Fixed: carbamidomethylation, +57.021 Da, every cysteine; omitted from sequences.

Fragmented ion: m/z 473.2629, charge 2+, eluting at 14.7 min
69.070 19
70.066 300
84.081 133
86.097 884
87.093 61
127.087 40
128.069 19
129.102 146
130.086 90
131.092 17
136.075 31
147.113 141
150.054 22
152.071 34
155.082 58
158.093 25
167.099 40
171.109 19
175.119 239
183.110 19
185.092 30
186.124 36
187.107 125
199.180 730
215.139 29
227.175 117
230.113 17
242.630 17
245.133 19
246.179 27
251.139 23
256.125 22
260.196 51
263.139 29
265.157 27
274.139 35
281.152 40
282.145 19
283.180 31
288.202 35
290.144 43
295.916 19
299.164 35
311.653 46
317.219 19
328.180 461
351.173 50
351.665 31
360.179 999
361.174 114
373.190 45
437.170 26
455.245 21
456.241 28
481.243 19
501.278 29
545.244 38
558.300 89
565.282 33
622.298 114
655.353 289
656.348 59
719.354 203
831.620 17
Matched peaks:
175.119  y1 +R
290.144  y2 +D
565.282  y4 +KM(ox)
622.298  y5 +G
311.653  y5 2+
719.354  y6 +P
360.179  y6 2+
227.175  b2 +II
158.093  y1-NH3
501.278  y4-CH4SO
274.139  y4-H2O 2+
558.300  y5-CH4SO
655.353  y6-CH4SO
328.180  y6-CH4SO 2+
351.173  y6-H2O 2+
351.665  y6-NH3 2+
199.180  a2
127.087  internal PG-CO
155.082  internal PG
186.124  internal GK
70.066  immonium P
84.081  immonium K-NH3
86.097  immonium L/I
Ranking:
1) IIPGKM(ox)DR [98%]
Modified residues: oxidation on M6; Calculated mass: 944.5113 Da; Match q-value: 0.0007; Taxon: Streptococcus pneumoniae; Measured neutral mass: 944.511 Da

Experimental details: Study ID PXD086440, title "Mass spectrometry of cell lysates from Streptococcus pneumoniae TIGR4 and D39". Species in the dataset: Streptococcus pneumoniae TIGR4 and Streptococcus pneumoniae D39. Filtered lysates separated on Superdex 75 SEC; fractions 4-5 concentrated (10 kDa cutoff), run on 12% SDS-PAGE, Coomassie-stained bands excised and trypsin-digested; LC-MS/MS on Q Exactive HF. Conditions of this sample: strain: TIGR4; genotype: wild type; material: cell lysate; extract: size-exclusion fractions 4-5, >10 kDa, SDS-PAGE band. Protein cleavage by trypsin. Acquired on Q Exactive HF.